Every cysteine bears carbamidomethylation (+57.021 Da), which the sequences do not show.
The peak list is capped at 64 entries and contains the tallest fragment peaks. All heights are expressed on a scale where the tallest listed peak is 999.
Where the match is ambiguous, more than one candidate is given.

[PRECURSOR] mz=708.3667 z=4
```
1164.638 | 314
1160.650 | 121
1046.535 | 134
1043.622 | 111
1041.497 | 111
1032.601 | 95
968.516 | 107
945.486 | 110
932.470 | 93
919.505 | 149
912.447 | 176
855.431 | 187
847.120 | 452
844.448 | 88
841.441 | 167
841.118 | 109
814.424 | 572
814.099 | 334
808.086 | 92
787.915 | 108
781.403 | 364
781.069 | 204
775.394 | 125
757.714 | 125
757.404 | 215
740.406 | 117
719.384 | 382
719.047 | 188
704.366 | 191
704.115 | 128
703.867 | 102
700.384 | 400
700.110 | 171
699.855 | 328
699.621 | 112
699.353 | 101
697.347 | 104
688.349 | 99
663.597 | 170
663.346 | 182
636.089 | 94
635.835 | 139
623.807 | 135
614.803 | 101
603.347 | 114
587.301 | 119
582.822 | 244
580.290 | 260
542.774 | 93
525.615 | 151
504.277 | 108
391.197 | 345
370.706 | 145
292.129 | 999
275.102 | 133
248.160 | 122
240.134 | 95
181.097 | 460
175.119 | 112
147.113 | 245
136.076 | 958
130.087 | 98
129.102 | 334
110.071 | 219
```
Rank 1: YQVVADHKSEVHATTPVLDHVNAATK, firm
Mods: none
Formula: C124H196N36O40
Monoisotopic mass: 2829.4410 Da
Mass error: -1.2 ppm
Intensity explained: 57%
Bonds covered: 15 of 25
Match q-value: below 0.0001
Neutral mass: 2829.438 Da
Residues the ladder does not order: Y1-Q2, A5-D6, H7-K8, S9-V11, A13-T15, P16-V17, N22-A24
Peak identities:
110.07 imm(H)
129.10 y1-H2O
130.09 y1-NH3
136.08 imm(Y)
147.11 y1
248.16 y2
275.10 b2-NH3
292.13 b2
370.71 y7++
391.20 b3
504.28 y5
525.62 y15+++
582.82 y11++
603.35 y6
697.35 b12++
703.87 parent-H2O++++
704.12 parent-NH3++++
704.37 parent-NH3++++ 13C
719.05 y20+++
719.38 y14++
740.41 y7
781.07 y22+++
781.40 y22+++ 13C
787.92 y15++
814.10 y23+++
847.12 y24+++
855.43 y8
945.49 y18++
968.52 y9
1164.64 y11

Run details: The proteins were cleaved with trypsin. Fragmentation was carried out by HCD, with Orbitrap Exploris 480 as the instrument.